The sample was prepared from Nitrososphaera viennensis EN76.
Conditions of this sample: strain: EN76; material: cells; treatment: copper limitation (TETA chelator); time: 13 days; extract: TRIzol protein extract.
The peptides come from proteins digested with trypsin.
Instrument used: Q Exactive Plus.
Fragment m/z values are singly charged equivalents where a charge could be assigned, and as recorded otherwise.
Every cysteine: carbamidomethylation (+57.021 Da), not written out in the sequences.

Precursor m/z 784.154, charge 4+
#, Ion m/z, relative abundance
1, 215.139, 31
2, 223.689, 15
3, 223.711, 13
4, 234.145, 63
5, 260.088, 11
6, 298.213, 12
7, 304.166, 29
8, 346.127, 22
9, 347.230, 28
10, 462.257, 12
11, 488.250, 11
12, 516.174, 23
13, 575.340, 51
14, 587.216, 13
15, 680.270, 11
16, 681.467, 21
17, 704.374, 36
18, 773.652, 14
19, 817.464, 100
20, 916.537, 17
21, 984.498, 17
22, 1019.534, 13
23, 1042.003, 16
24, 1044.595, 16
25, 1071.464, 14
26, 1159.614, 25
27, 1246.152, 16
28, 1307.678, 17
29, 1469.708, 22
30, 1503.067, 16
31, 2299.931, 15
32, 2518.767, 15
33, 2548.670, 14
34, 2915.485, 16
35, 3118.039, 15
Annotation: {"234.15": "y2", "347.23": "y3", "462.26": "y4", "575.34": "y5", "704.37": "y6", "817.46": "y7", "916.54": "y8", "1044.60": "y9", "1159.61": "y10", "1246.15": "y21 2+", "298.21": "b3", "215.14": "internal LT", "346.13": "internal TED"}
Top hit: ALLTEDPEVERDPAKYFDQVIEIDLSK, 90%
Molecular formula: C140H221N33O48
Matched intensity: 55%
Cleavages seen: 11 of 26
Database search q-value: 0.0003
Protein match: Aconitate hydratase (aco, A0A060HP07)
Residues: 300-326
Species: Nitrososphaera viennensis
Residues the ladder does not order: A1-L3, T4-D6, P7-F17, S26-K27